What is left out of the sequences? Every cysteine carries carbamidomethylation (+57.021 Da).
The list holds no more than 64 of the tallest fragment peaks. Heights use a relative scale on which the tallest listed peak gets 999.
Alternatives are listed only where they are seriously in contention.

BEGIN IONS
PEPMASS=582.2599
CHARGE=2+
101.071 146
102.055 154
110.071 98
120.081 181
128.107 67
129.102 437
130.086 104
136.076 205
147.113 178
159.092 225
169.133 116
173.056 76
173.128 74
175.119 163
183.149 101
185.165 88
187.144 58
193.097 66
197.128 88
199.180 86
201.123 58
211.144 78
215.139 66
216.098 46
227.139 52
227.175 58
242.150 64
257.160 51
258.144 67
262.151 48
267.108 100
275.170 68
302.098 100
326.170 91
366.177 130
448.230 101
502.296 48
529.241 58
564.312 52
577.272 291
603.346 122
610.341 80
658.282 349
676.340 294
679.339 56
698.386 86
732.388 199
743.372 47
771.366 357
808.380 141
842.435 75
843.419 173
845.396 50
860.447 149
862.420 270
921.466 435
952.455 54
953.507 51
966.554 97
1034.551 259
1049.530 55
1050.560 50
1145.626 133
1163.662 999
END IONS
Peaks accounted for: 175.119 [y1], 262.151 [y2], 448.230 [y3], 577.272 [y4], 676.340 [y5], 862.420 [y6], 173.056 [b2], 302.098 [b3], 845.396 [y6-NH3], 102.055 [imm(E)], 159.092 [imm(W)]
First choice: DGEWVEWSR
Confidence in the match: secure, 99%
Mods: none | Monoisotopic mass: 1162.5043 Da | Error: +0.8 ppm | Bonds covered: 7 of 8 | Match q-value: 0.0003 | Observed mass: 1162.505 Da | Order not shown by the fragments: D1-G2

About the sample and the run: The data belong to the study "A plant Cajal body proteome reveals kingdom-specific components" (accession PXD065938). The biological material was derived from Nicotiana benthamiana. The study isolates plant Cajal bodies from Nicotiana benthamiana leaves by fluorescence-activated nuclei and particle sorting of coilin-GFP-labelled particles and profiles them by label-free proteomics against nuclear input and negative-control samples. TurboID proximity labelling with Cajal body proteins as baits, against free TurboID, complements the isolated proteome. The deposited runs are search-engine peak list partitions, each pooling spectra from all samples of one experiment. Experimental condition: material: leaf nuclear fractions and isolated Cajal bodies; extract: fluorescence-activated sorted nuclei and particles, crosslink reversed; method: label-free, Orbitrap Exploris 480, top20 HCD; pooled peak list. Digestion protease: trypsin. Multiply charged fragments may be listed at their singly charged m/z, since the data were charge-deconvoluted.